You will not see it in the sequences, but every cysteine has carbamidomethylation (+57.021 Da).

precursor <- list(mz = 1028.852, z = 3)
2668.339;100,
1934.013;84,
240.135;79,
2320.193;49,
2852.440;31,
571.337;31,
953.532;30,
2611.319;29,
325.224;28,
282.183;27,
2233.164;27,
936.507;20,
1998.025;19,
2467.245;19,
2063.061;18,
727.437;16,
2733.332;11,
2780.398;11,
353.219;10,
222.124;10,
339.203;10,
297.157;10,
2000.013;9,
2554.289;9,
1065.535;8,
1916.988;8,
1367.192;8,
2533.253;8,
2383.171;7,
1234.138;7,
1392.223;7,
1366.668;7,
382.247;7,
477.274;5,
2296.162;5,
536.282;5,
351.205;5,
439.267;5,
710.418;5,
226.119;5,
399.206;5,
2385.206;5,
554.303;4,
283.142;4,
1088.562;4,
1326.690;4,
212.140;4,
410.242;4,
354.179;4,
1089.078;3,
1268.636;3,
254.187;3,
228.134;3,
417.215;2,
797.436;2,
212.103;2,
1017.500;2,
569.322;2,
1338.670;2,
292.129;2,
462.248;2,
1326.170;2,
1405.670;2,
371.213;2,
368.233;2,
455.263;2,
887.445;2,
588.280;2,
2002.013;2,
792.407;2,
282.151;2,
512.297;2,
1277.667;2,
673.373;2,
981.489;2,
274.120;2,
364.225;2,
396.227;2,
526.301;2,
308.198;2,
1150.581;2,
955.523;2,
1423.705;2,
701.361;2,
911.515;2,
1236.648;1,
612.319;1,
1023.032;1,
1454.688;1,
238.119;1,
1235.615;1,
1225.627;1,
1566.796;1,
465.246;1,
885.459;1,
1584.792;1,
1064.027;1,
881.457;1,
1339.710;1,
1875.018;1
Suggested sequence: APALGGSFSGLEPM(ox)GLLWAMEPERPLWR (prob. 80%) or APALGGSFSGLEPMGLLWAM(ox)EPERPLWR (prob. 10%)
Observed mass: 3083.534 Da
Fragment annotation (top candidate): 571.34 [y4], 727.44 [y5 +R], 364.23 [y5^2], 953.53 [y7 +PE], 477.27 [y7^2], 792.41 [y12^2], 1998.03 [y16], 1064.03 [y17^2 +E], 1366.67 [y24^2], 240.14 [b3 +APA], 353.22 [b4 +L], 410.24 [b5 +G], 554.30 [b7 +GS], 701.36 [b8 +F], 2611.32 [b25], 710.42 [y5-NH3], 936.51 [y7-NH3], 1065.54 [y8-NH3], 1566.80 [y12-NH3], 1934.01 [y16-CH4SO], 2063.06 [y17-CH4SO], 2233.16 [y19-CH4SO], 2320.19 [y20-CH4SO], 2554.29 [y22-CH4SO], 2668.34 [y24-CH4SO], 222.12 [b3-H2O], 536.28 [b7-H2O], 212.14 [a3], 325.22 [a4], 382.25 [a5], 526.30 [a7], 673.37 [a8], 228.13 [LGG internal], 274.12 [GSF-H2O internal], 282.18 [PAL internal], 292.13 [GSF internal], 339.20 [PALG internal], 396.23 [PALGG internal]

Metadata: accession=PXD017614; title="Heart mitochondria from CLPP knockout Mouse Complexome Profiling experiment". Taxonomy: Mus musculus. Experimental condition: material: heart mitochondria; extract: digitonin, BN-PAGE gel slices. The proteins underwent trypsin digestion. Mass spectrometer: Q Exactive. Fragments with a clear isotope pattern were recalculated as singly charged ions.